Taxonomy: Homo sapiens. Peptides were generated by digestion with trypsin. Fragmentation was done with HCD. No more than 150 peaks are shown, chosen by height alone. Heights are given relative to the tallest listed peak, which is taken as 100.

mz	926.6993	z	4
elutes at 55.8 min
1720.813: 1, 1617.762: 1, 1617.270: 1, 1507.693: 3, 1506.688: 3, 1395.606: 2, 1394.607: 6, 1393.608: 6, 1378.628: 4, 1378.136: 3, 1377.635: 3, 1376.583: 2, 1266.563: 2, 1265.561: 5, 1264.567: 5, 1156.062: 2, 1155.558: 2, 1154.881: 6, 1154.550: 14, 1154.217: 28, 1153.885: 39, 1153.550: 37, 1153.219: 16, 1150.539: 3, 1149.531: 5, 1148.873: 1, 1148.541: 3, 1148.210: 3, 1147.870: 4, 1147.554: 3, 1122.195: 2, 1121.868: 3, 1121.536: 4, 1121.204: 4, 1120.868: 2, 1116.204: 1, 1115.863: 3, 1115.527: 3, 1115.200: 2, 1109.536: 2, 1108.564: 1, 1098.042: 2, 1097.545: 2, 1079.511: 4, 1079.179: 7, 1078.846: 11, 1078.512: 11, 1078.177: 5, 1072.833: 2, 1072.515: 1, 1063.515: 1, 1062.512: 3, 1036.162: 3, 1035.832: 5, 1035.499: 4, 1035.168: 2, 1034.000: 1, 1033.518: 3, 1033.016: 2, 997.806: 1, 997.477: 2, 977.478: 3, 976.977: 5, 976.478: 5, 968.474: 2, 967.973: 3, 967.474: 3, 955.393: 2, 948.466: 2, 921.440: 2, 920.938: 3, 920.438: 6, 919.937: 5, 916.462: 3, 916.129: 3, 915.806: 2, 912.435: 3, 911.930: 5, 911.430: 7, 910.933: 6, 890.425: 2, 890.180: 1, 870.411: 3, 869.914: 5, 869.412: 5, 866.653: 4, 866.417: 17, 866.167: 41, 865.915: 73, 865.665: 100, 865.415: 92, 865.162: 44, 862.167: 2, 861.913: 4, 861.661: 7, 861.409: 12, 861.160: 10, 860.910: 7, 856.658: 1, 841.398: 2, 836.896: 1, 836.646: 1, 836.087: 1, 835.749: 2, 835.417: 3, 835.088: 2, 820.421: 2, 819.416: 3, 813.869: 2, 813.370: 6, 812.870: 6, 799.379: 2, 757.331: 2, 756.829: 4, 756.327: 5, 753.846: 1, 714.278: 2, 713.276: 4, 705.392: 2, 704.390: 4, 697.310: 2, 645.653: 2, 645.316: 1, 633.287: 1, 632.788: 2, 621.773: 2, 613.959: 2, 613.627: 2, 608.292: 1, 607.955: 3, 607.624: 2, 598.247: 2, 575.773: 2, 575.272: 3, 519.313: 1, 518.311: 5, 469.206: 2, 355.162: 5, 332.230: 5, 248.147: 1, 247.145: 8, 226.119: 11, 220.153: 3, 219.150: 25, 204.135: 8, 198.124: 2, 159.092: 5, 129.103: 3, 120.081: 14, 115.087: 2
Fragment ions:
y2+ 204.135
y3+ 332.230
y4+ 518.311
y5+ 704.390
y6+ 819.416
y7+ 948.466
y8+ 1062.512
y9+ 1149.531
y9++ 575.272
y10+ 1264.567
y10++ 632.788
y11+ 1393.608
y11++ 697.310
y12+ 1506.688
y12++ 753.846
y14+ 1720.813
y14++ 860.910
y19++ 1108.564
y21+++ 835.088
y23+++ 915.806
y26+++ 1035.168
y27+++ 1078.177
y28+++ 1120.868
y29+++ 1153.219
y29++++ 865.162
b2+ 247.145
y1-H2O+ 129.103
y11-NH3+ 1376.583
b14-H2O++ 812.870
b18-H2O++ 1034.000
a2+ 219.150
internal-PQE 355.162
internal-PQEN 469.206
internal-PQENE 598.247
internal-PQENED 713.276
immonium F 120.081
immonium W 159.092
a2+ isotope 220.153
b2+ isotope 248.147
y4+ isotope 519.313
y9++ isotope 575.773
y10++ isotope 633.287
y5+ isotope 705.392
internal-PQENED isotope 714.278
b14-H2O++ isotope 813.370
b14-H2O++ 2nd isotope 813.869
y6+ isotope 820.421
y21+++ isotope 835.417
y21+++ 2nd isotope 835.749
y21+++ 3rd isotope 836.087
y14++ isotope 861.409
y14++ 2nd isotope 861.913
y29++++ isotope 865.415
y29++++ 2nd isotope 865.665
y29++++ 3rd isotope 865.915
y26+++ isotope 1035.499
y26+++ 2nd isotope 1035.832
y26+++ 3rd isotope 1036.162
y8+ isotope 1063.515
y27+++ isotope 1078.512
y27+++ 2nd isotope 1078.846
y27+++ 3rd isotope 1079.179
y28+++ isotope 1121.204
y28+++ 2nd isotope 1121.536
y28+++ 3rd isotope 1121.868
y9+ isotope 1150.539
y29+++ isotope 1153.550
y29+++ 2nd isotope 1153.885
y29+++ 3rd isotope 1154.217
y10+ isotope 1265.561
y10+ 2nd isotope 1266.563
y11+ isotope 1394.607
y11+ 2nd isotope 1395.606
y12+ isotope 1507.693
What it could be: {"FVPQENEDLEMRPGDIITLLEDSNEDWWKGK": 0.99}
Formula: C164H247N41O55S
Mass error: +4.6 ppm
Intensity explained: 71%
Backbone bonds with an ion: 19 of 30
Neutral mass: 3702.768 Da
Order taken from the database: F1-V2, N6-D8, L9-E10, M11-R12, P13-I17, T18-L19, G30-K31